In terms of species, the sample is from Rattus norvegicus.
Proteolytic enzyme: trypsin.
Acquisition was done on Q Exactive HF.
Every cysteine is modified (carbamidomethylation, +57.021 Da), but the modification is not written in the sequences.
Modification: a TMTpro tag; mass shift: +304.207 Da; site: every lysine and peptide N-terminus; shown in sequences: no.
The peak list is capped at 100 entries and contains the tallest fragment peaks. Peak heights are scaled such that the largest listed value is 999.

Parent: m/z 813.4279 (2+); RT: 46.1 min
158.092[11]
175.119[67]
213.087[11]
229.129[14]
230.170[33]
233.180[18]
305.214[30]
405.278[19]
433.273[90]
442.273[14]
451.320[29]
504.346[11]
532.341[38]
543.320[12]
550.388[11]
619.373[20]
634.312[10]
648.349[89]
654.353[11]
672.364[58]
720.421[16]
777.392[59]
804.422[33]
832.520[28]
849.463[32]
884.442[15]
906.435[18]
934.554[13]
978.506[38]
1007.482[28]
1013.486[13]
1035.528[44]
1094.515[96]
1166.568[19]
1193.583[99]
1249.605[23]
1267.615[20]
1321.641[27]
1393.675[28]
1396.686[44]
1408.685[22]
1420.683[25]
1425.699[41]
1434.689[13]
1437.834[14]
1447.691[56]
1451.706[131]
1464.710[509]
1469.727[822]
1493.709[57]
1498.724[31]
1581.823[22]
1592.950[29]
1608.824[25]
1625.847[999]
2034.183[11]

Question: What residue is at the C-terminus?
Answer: Residue: arginine (R).

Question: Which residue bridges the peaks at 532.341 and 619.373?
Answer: Spacing 87.032 -> serine (S), residue mass 87.032.

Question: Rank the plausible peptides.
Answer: QVSTEEGMTLAR
Match probability: 99%

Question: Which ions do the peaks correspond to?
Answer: 158.09 is y1-NH3, 175.12 is y1, 229.13 is y2-NH3, 305.21 is cleaved tag, 405.28 is a1, 433.27 is b1, 442.27 is y4-H2O, 504.35 is a2, 532.34 is b2, 619.37 is b3, 648.35 is y6, 720.42 is b4, 777.39 is y7, 804.42 is parent-H2O²⁺, 849.46 is b5, 906.44 is y8, 978.51 is b6, 1007.48 is y9, 1035.53 is b7, 1094.52 is y10, 1166.57 is b8, 1193.58 is y11, 1249.61 is b9-H2O, 1267.62 is b9, 1625.85 is parent

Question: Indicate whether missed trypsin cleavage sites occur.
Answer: No missed sites.

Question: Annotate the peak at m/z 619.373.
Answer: That's b3 at m/z 619.373, in other words the first 3 residues (QVS), charge 1+.

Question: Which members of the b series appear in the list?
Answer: b1, b2, b3, b4, b5, b6, b7, b8 and b9.